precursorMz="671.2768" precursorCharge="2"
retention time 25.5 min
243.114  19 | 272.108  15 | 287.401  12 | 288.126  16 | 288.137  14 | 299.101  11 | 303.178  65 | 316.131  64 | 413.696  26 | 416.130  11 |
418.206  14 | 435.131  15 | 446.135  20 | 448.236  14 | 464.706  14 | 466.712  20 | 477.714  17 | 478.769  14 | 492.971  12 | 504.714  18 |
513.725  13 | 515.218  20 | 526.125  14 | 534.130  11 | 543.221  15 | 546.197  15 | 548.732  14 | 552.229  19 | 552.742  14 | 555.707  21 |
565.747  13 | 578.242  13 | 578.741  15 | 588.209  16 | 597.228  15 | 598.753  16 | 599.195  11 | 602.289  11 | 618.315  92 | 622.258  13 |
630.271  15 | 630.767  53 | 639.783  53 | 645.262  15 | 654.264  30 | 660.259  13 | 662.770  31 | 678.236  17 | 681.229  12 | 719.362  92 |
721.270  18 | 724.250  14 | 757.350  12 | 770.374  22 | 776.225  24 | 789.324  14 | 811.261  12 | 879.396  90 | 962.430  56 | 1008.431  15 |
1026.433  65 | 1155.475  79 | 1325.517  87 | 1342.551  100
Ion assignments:
y2 +QR: 303.178
y3 +D: 418.206
y5 +SI: 618.315
y6 +T: 719.362
y7 +C[Carbamidomethyl]: 879.396
y8 +M[Oxidation]: 1026.433
y8(2+): 513.725
y9 +E: 1155.475
y9(2+): 578.242
b2 +WE: 316.131
b5 +M[Oxidation]C[Carbamidomethyl]T: 724.250
b6 +S: 811.261
y8-CH4SO: 962.430
y8-H2O: 1008.431
y8-H2O(2+): 504.714
a2: 288.137
precursor-NH3(2+): 662.770
y9(2+)+i: 578.741
Suggested sequence: WEM[Oxidation]C[Carbamidomethyl]TSIDQR
Chance of being right: 0.99
Calculated monoisotopic mass: 1340.5489 Da
Mass error: -7.4 ppm
Protein: Tissue alpha-L-fucosidase (FUCA1, Q2KIM0)

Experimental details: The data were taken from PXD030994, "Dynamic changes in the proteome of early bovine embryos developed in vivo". Sample: Bos taurus. The sample: strain: Holstein (donor dams); material: pooled embryos; setting: developed in vivo; time: blastocyst. Peptides were produced with trypsin as the protease. MS used: timsTOF Pro.